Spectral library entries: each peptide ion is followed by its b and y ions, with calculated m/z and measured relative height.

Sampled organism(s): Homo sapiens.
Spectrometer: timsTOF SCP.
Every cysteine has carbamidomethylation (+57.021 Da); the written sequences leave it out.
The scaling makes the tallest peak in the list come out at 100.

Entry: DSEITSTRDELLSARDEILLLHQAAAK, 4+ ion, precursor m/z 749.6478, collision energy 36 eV
BEGIN PEAKS
peak 360.224 I=100 = y4
peak 1186.121 I=99 = b21++
peak 959.953 I=97 = b17++
peak 482.801 I=85 = y9++
peak 837.918 I=77 = b15++
peak 738.426 I=73 = y7
peak 890.421 I=72 = b8
peak 488.283 I=71 = y5
peak 851.510 I=70 = y8
peak 445.193 I=64 = b4
peak 625.342 I=49 = y6
peak 875.005 I=9 = y16++
END PEAKS

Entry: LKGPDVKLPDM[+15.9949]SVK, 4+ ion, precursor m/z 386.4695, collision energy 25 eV
BEGIN PEAKS
peak 610.356 I=100 = b6
peak 595.276 I=93 = y5
peak 299.208 I=78 = b3
peak 333.213 I=73 = y3
peak 480.249 I=67 = y4
peak 851.535 I=53 = b8
peak 692.328 I=27 = y6
peak 511.287 I=25 = b5
END PEAKS

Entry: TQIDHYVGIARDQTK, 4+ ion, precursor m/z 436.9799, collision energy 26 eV
BEGIN PEAKS
peak 575.814 I=100 = y10++
peak 444.749 I=94 = y8++
peak 494.283 I=91 = y9++
peak 701.857 I=87 = y12++
peak 644.344 I=79 = y11++
peak 718.384 I=77 = y6
peak 458.225 I=72 = b4
peak 376.219 I=67 = y3
peak 595.283 I=65 = b5
peak 685.347 I=44 = b12++
peak 987.558 I=36 = y9
peak 831.468 I=31 = y7
peak 888.490 I=31 = y8
END PEAKS

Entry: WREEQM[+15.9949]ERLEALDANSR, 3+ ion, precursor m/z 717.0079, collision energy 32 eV
BEGIN PEAKS
peak 702.322 I=100 = b10++
peak 903.918 I=100 = y15++
peak 851.896 I=88 = b13++
peak 875.422 I=86 = y8
peak 447.231 I=67 = y4
peak 572.807 I=63 = y10++
peak 746.379 I=63 = y7
peak 675.342 I=60 = y6
peak 601.273 I=45 = b4
peak 562.258 I=44 = y5
peak 988.506 I=36 = y9
END PEAKS

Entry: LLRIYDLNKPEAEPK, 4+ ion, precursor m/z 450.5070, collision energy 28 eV
BEGIN PEAKS
peak 496.361 I=100 = b4
peak 501.293 I=84 = b8++
peak 670.341 I=79 = y6
peak 335.674 I=68 = y6++
peak 774.451 I=61 = b6
peak 383.277 I=59 = b3
peak 444.245 I=56 = y4
peak 244.166 I=51 = y2
peak 399.721 I=48 = y7++
peak 513.285 I=48 = y9++
peak 659.424 I=43 = b5
peak 798.436 I=42 = y7
peak 912.479 I=42 = y8
peak 570.798 I=38 = y10++
peak 652.330 I=35 = y11++
peak 573.288 I=22 = y5
END PEAKS

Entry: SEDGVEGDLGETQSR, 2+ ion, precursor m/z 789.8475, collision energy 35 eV
BEGIN PEAKS
peak 617.241 I=100 = b6
peak 905.432 I=77 = y8
peak 389.130 I=67 = b4
peak 677.321 I=54 = y6
peak 491.257 I=44 = y4
peak 962.454 I=38 = y9
peak 1091.496 I=36 = y10
peak 390.210 I=34 = y3
peak 959.395 I=29 = b10
peak 620.300 I=29 = y5
peak 674.263 I=25 = b7
peak 332.109 I=23 = b3
peak 789.290 I=23 = b8
peak 488.199 I=21 = b5
peak 262.151 I=15 = y2
peak 1362.613 I=13 = y13
peak 1088.438 I=11 = b11
peak 902.374 I=9 = b9
peak 790.405 I=8 = y7
END PEAKS

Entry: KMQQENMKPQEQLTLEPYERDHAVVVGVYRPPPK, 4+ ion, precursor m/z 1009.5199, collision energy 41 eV
BEGIN PEAKS
peak 757.436 I=100 = y6
peak 388.201 I=94 = b3
peak 1111.662 I=77 = y10
peak 438.271 I=66 = y4
peak 913.525 I=54 = y8
peak 856.504 I=29 = y7
END PEAKS

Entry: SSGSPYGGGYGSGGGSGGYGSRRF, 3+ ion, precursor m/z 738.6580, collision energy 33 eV
BEGIN PEAKS
peak 948.425 I=100 = y20++
peak 818.367 I=91 = y18++
peak 732.834 I=54 = y15++
peak 579.241 I=47 = b6
peak 1020.451 I=47 = y22++
peak 319.125 I=43 = b4
peak 761.345 I=42 = y16++
peak 579.276 I=41 = y12++
peak 789.856 I=37 = y17++
peak 421.717 I=35 = y7++
peak 899.898 I=34 = y19++
peak 636.262 I=33 = b7
peak 232.093 I=32 = b3
peak 416.178 I=30 = b5
peak 522.255 I=28 = y10++
peak 651.303 I=27 = y14++
peak 750.305 I=18 = b9
peak 1057.422 I=16 = b12
peak 693.284 I=15 = b8
peak 946.893 I=15 = b22++
peak 913.369 I=4 = b10
END PEAKS

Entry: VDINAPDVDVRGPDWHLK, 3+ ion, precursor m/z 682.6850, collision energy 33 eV
BEGIN PEAKS
peak 767.394 I=100 = y13++
peak 583.335 I=79 = y4
peak 859.934 I=78 = y15++
peak 973.990 I=63 = y17++
peak 802.913 I=61 = y14++
peak 698.362 I=59 = y5
peak 397.256 I=53 = y3
peak 554.307 I=51 = y9++
peak 718.868 I=49 = y12++
peak 513.267 I=47 = b5
peak 852.436 I=47 = y7
peak 611.820 I=46 = y10++
peak 825.400 I=42 = b15++
peak 916.476 I=40 = y16++
peak 328.187 I=39 = b3
peak 260.197 I=39 = y2
peak 442.230 I=38 = b4
peak 795.415 I=32 = y6
peak 661.354 I=31 = y11++
peak 939.442 I=29 = b9
peak 725.346 I=22 = b7
END PEAKS